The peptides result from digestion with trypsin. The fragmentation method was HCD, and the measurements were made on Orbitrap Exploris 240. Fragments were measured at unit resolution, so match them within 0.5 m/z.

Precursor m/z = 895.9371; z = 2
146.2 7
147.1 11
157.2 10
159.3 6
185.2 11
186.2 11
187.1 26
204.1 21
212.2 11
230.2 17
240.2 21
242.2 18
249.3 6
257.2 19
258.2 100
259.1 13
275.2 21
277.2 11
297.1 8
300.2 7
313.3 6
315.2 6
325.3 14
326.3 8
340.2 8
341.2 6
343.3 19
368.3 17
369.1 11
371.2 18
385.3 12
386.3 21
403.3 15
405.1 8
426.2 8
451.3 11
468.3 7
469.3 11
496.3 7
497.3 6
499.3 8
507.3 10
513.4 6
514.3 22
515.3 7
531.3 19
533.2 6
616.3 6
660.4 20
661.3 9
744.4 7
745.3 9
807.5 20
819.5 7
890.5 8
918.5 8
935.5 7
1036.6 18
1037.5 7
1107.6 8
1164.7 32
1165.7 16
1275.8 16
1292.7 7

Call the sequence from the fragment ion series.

Since the precursor at m/z 895.9371 has charge 2+, its neutral mass is 1789.860 Da.

y ladder as read from the C-terminus, with water plus a proton (19.018) as the base:
y1 147.1: +128.1 = K/Q
y2 204.1: +57.0 = G
y3 275.2: +71.1 = A
y4 403.3: +128.1 = K/Q
y5 531.3: +128.0 = K/Q
y6 660.4: +129.1 = E
y7 807.5: +147.1 = F
y8 935.5: +128.0 = K/Q
y9 1036.6: +101.1 = T
y10 1107.6: +71.0 = A
y11 1164.7: +57.1 = G
y12 1292.7: +128.0 = K/Q
Mass difference, last y ion to MH+: 498.2 = an unassigned stretch

b series, reading in from the N-terminus, initial value a proton (1.007):
b ion 187.1: +186.1 = possibly W, or A + D, or E + G, or S + V
b ion 258.2: +71.1 = A
b ion 371.2: +113.0 = L/I
b ion 499.3: +128.1 = K/Q

Together the steps give {186.1}AL(K/Q)(K/Q)GAT(K/Q)FE(K/Q)(K/Q)AG(K/Q), with each open stretch written as its mass. Any L could be I.

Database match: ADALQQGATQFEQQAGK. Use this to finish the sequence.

186.1: AD, 186.064 by calculation
Its calculated mass is 1789.859 Da, and the precursor gives 1789.860.

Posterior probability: 99%
Fragment assignments:
| m/z | ion |
|---|---|
| 258.2 | b3 |
| 1164.7 | y11 |
| 187.1 | b2 |
| 514.3 | y5-17 |
| 204.1 | y2 |
| 386.3 | y4-17 |
| 275.2 | y3 |
| 240.2 | b3-18 |
| 660.4 | y6 |
| 807.5 | y7 |
| 343.3 | a4 |
| 257.2 | y3-18 |
| 531.3 | y5 |
| 1036.6 | y9 |
| 371.2 | b4 |
| 230.2 | a3 |
| 1165.7 | y11 13C |
| 403.3 | y4 |
| 385.3 | y4-18 |
| 147.1 | y1 |
| 661.3 | y6 13C |
| 918.5 | y8-17 |
| 1107.6 | y10 |
| 499.3 | b5 |
| 1037.5 | y9 13C |
| 1292.7 | y12 |
| 515.3 | y5-17 13C |
| 468.3 | y8(2+) |
| 935.5 | y8 |
| 513.4 | y5-18 |
| 159.3 | a2 |